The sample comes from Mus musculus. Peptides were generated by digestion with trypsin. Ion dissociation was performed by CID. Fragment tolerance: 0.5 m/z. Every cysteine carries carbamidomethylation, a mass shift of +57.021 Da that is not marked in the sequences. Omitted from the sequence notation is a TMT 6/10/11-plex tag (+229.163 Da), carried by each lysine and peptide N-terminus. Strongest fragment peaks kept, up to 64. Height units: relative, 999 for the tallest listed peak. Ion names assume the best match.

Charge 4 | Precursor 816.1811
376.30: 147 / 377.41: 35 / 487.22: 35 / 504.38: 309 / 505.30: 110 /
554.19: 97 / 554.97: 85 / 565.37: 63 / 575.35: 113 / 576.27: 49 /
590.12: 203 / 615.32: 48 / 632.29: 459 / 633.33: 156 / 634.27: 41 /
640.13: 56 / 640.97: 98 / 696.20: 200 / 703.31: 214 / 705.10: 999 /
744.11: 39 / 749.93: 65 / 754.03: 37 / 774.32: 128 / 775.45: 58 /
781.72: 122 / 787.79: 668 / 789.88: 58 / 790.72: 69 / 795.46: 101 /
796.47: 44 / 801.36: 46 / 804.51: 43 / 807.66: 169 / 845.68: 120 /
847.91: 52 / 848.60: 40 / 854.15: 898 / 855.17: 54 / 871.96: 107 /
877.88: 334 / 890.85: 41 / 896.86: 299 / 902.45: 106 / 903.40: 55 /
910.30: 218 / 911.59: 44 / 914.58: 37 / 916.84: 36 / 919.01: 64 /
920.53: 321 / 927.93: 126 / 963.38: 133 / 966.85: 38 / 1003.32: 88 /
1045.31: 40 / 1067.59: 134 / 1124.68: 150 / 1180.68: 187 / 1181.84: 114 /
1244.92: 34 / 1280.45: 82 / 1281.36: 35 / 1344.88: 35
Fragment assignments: 376.30 y1, 504.38 y2, 575.35 y3, 632.29 y4, 703.31 y5, 774.32 y6, 902.45 y7, 927.93 y15++, 554.19 b7++, 590.12 b8++, 705.10 b10++, 845.68 b13++, 910.30 b14++, 1003.32 b15++, 1180.68 b18++, 1244.92 b19++, 1280.45 b20++, 487.22 y2-NH3, 615.32 y4-NH3, 377.41 y1 13C, 505.30 y2 13C, 576.27 y3 13C, 633.33 y4 13C, 775.45 y6 13C, 903.40 y7 13C
Interpretation: THPEWQVATEPIAEWQNIQAAGAQK 99%
Modifications: only the fixed ones
Molecular formula: C141[13C]8H227N37[15N]2O43
Error: -1.0 ppm
Share of listed intensity explained: 45%
Bond coverage: 13 of 24
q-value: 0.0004
Species: Mus musculus
Precursor neutral mass: 3260.695 Da